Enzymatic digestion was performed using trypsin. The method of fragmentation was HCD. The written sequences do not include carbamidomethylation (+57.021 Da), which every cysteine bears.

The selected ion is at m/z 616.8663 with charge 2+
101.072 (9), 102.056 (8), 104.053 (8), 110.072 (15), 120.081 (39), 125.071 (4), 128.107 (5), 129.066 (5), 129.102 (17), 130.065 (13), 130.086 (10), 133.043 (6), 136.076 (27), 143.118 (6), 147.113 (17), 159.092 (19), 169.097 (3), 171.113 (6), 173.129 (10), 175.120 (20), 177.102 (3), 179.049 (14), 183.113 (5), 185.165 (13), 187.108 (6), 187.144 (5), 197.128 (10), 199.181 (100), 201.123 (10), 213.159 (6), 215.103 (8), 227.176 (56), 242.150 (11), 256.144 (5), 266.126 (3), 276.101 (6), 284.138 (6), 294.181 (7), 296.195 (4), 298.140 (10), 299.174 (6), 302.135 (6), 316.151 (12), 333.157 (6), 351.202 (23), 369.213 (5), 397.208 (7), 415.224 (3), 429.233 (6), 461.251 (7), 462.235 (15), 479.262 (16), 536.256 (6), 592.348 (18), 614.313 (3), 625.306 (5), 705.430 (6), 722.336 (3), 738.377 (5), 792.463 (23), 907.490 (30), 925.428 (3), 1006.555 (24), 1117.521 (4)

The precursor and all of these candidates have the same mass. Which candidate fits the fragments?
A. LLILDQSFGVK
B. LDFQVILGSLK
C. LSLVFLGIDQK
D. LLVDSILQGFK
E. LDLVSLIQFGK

Choose D, LLVDSILQGFK. b and y ions matched: 3 for A, 1 for B, 2 for C, 10 for D and 6 for E.

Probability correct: 99%
Peak annotations: y1 147.11 | y2 294.18 | y3 351.20 | y4 479.26 | y5 592.35 | y6 705.43 | y7 792.46 | y8 907.49 | y9 1006.56 | b2 227.18 | y1-H2O 129.10 | y1-NH3 130.09 | y4-H2O 461.25 | y4-NH3 462.24 | a2 199.18 | int(SI-CO) 173.13 | int(SI-H2O) 183.11 | int(LV-CO) 185.17 | int(VD-CO) 187.11 | int(SI) 201.12 | int(LV) 213.16 | int(VD) 215.10 | int(LQ) 242.15 | int(DSI-H2O) 298.14 | int(LQG) 299.17 | int(VDS) 302.14 | int(DSI) 316.15 | int(QGF) 333.16 | int(DSIL) 429.23 | immonium Q 101.07 | immonium F 120.08